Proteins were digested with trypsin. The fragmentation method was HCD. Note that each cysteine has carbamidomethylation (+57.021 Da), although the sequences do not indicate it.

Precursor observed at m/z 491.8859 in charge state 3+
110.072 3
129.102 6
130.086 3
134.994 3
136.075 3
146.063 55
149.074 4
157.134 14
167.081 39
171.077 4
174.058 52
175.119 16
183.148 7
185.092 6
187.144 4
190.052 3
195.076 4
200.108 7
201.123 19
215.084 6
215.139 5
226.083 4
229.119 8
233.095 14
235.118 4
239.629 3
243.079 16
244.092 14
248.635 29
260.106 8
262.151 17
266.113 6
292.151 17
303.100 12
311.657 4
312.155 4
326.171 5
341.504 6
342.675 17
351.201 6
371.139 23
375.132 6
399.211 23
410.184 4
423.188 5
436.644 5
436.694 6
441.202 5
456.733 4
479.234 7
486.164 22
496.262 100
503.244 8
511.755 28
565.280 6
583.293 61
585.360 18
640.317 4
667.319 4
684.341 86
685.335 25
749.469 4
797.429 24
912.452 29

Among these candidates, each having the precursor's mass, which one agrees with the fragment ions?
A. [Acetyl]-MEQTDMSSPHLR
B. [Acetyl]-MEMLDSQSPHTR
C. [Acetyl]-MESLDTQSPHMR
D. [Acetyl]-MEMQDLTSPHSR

Option D.

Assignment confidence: 0.99
Explained peaks: 496.262 is y4+, 684.341 is y6+, 583.293 is y5+, 146.063 is a1+, 174.058 is b1+, 167.081 is int(SP-H2O), 912.452 is y8+, 248.635 is y4++, 511.755 is y9-H2O++, 797.429 is y7+, 399.211 is y3+, 201.123 is int(DL-CO), 262.151 is y2+, 292.151 is y5++, 342.675 is y6++, 175.119 is y1+, 244.092 is int(QD), 303.100 is b2+, 260.106 is int(MQ), 229.119 is int(DL), 479.234 is y4-NH3+, 200.108 is y3++, 185.092 is int(SP), 565.280 is y5-H2O+, 375.132 is int(MQD), 215.139 is int(LT), 667.319 is y6-NH3+, 456.733 is y8++, 187.144 is int(LT-CO), 235.118 is int(PH), 110.072 is imm. H, 239.629 is y4-H2O++